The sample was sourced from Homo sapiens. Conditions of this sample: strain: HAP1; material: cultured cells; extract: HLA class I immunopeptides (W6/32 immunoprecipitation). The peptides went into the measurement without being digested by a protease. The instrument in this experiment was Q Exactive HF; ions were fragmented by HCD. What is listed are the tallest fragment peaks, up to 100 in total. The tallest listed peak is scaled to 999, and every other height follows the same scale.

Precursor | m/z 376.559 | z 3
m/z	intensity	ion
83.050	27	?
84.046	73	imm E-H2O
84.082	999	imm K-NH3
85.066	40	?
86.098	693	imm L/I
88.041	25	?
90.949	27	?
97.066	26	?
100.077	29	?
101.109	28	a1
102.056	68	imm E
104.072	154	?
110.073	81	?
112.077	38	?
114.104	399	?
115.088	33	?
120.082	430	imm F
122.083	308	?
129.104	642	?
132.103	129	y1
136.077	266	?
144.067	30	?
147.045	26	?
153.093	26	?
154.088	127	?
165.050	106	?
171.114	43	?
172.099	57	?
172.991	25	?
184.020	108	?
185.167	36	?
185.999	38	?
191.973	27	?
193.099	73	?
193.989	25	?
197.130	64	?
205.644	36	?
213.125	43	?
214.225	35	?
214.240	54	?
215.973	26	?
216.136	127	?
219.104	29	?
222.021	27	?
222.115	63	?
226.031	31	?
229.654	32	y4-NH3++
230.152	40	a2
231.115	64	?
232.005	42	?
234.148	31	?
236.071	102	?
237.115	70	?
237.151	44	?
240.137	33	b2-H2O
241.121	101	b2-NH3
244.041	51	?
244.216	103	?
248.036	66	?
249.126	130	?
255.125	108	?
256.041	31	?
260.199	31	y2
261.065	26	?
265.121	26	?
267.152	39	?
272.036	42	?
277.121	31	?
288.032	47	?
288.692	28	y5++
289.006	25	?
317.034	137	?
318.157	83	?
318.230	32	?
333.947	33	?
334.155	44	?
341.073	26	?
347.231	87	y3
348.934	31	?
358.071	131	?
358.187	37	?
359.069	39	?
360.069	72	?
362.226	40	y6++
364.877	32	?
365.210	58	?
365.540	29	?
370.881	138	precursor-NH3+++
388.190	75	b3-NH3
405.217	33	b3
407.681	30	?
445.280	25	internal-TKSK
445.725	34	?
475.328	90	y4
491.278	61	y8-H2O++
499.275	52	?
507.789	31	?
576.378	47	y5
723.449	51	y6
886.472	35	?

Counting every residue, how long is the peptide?
9 residues long.

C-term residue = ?
Leucine or isoleucine [L/I].

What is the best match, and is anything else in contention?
{"KEFFTKSKL": "confident, 99%"}